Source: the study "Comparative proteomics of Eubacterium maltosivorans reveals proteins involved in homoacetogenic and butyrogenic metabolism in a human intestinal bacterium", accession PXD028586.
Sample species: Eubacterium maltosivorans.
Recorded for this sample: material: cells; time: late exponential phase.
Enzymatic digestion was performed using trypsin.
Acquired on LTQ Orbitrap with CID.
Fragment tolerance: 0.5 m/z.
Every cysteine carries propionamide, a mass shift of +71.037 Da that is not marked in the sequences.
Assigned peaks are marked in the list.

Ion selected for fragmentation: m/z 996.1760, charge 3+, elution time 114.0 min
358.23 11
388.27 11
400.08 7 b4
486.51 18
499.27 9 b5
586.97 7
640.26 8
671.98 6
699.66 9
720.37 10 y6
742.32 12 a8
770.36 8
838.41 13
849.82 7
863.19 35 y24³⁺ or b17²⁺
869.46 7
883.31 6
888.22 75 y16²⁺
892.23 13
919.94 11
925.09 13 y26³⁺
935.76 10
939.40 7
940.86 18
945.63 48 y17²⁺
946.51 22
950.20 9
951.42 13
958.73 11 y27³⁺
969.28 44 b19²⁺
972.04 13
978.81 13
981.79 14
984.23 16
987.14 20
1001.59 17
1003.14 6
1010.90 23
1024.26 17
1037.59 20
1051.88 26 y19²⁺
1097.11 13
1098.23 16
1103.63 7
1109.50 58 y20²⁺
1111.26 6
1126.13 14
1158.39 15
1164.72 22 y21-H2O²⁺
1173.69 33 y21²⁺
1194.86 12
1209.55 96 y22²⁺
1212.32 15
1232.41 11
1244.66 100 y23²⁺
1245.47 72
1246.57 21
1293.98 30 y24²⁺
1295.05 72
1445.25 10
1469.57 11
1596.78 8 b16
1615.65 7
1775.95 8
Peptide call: ITGQVAAEDVIDPETGEVLAEEGQIFKK
Conf.: good, 90%
Modified residues: none | Monoisotopic mass: 2985.5183 Da | Precursor error: -4.0 ppm | Organism: Eubacterium maltosivorans | Measured neutral mass: 2985.506 Da | Order taken from the database: G3-Q4, V10-I11, P13-G16, E17-L19, A20-E22, G23-K28